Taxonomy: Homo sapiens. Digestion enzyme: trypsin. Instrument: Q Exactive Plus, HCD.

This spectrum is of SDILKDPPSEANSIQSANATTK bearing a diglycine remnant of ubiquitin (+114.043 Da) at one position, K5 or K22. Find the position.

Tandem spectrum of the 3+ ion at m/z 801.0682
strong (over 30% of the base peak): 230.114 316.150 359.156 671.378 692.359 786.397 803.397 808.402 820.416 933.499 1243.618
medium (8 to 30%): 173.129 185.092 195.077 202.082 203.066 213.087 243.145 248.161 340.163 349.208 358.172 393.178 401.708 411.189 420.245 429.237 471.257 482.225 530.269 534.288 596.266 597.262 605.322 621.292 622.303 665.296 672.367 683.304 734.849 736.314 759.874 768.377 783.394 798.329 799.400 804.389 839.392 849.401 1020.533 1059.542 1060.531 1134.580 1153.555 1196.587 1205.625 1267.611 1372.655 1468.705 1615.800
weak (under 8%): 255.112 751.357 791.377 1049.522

Site = K5; peptide = SDILK(+114.04)DPPSEANSIQSANATTK. K5, not K22, is consistent with y7 at 692.359, y16(2+) at 808.402 and y8 at 820.416.

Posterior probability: 99%
Labelled peaks: 185.09 [int. PS], 202.08 [int. NS], 203.07 [b2], 213.09 [int. DP], 248.16 [y2], 316.15 [b3], 349.21 [y3], 358.17 [int. K(+114.04)D], 401.71 [y8-18(2+)], 411.19 [int. PPSE], 420.25 [y4], 429.24 [b4], 471.26 [int. LK(+114.04)D], 482.23 [int. PPSEA], 534.29 [y5], 596.27 [int. PPSEAN], 605.32 [y6], 671.38 [b5], 692.36 [y7], 734.85 [b13(2+)], 751.36 [y15-17(2+)], 759.87 [y15(2+)], 786.40 [b6], 799.40 [y16-18(2+)], 803.40 [y8-17], 808.40 [y16(2+)], 820.42 [y8], 933.50 [y9], 1020.53 [y10], 1049.52 [b9-18], 1134.58 [y11], 1196.59 [b10], 1205.63 [y12], 1267.61 [b11], 1468.71 [b13], 1615.80 [y16]